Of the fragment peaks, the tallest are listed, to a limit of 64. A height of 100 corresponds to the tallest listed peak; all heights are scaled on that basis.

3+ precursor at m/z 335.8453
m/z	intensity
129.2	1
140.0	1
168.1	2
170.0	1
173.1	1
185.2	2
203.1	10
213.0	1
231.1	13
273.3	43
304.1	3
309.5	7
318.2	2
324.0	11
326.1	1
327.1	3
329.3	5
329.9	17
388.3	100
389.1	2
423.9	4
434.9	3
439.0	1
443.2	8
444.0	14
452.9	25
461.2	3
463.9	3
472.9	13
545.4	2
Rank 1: TETELKER
Confidence: 0.98
Monoisotopic mass: 1004.5138 Da; Mass error: +0.2 ppm; Backbone bonds with an ion: 3 of 7; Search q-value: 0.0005; From protein: Chaperonin GroEL (groEL, P28598); Location: 383-390; Observed mass: 1004.514 Da; Order not fixed by the main ion series: T3-E4, L5-R8
Labelled peaks: 388.3 is y6^2+; 273.3 is y4^2+; 452.9 is y7^2+; 329.9 is parent-H2O^3+; 444.0 is y7-H2O^2+; 231.1 is b2 or b4^2+; 203.1 is a2; 443.2 is b4-H2O; 461.2 is b4

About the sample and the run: The sample was taken from Bacillus subtilis subsp. subtilis str. 168. Proteolysis: trypsin. These are CID spectra. Fragments were measured at unit resolution, so match them within 0.5 m/z.